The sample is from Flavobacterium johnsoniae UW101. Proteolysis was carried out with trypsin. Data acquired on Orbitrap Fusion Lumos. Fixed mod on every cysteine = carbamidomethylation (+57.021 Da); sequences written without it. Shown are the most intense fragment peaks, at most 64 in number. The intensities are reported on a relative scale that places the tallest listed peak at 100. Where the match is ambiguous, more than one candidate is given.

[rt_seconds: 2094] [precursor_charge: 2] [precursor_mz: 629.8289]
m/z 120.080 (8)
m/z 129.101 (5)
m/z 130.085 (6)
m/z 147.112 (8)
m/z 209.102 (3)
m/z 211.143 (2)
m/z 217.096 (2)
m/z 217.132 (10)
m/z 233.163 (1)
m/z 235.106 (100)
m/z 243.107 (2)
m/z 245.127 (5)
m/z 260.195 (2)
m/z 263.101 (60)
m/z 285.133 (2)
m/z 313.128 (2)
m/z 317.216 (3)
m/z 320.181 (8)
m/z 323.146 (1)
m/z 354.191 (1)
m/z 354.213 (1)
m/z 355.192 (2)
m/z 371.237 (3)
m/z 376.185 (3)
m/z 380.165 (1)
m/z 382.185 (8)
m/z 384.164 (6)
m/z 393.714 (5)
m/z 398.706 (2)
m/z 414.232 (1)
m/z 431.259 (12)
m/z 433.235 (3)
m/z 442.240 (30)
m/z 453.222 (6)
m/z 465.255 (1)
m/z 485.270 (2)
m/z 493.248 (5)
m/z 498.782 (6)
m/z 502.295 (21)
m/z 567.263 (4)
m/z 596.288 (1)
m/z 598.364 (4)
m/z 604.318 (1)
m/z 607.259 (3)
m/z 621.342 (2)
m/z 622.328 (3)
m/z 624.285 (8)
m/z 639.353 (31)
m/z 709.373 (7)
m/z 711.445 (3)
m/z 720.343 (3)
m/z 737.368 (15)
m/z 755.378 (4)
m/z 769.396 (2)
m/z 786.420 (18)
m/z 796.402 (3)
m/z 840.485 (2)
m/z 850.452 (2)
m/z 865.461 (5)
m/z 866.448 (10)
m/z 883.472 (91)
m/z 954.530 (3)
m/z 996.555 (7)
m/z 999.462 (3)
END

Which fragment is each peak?
m/z 120.080: immonium F
m/z 129.101: y1-18
m/z 130.085: y1-17
m/z 147.112: y1
m/z 209.102: internal HA
m/z 211.143: internal LP
m/z 217.132: internal PF-28
m/z 235.106: a2
m/z 243.107: internal ANG
m/z 245.127: internal PF
m/z 260.195: y2
m/z 263.101: b2
m/z 285.133: internal FH
m/z 317.216: y3
m/z 320.181: y6^2
m/z 323.146: internal HAN
m/z 376.185: b3
m/z 380.165: internal HANG
m/z 382.185: internal PFH
m/z 393.714: y7^2
m/z 414.232: y4-17
m/z 431.259: y4
m/z 442.240: y8^2
m/z 453.222: internal PFHA
m/z 485.270: y5-17
m/z 498.782: y9^2
m/z 502.295: y5
m/z 567.263: internal PFHAN
m/z 622.328: y6-17
m/z 624.285: internal PFHANG
m/z 639.353: y6
m/z 769.396: y7-17
m/z 786.420: y7
m/z 866.448: y8-17
m/z 883.472: y8
m/z 996.555: y9
m/z 999.462: b9

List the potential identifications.
  DFLPFHANGLK - 0.99

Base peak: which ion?
The signal at m/z 235.106 corresponds to a2, namely the first 2 residues (DF), charge 1+, minus CO.

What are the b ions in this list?
b2, b3 and b9.

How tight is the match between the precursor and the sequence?
-5.8 ppm, based on a calculated m/z of 629.8326.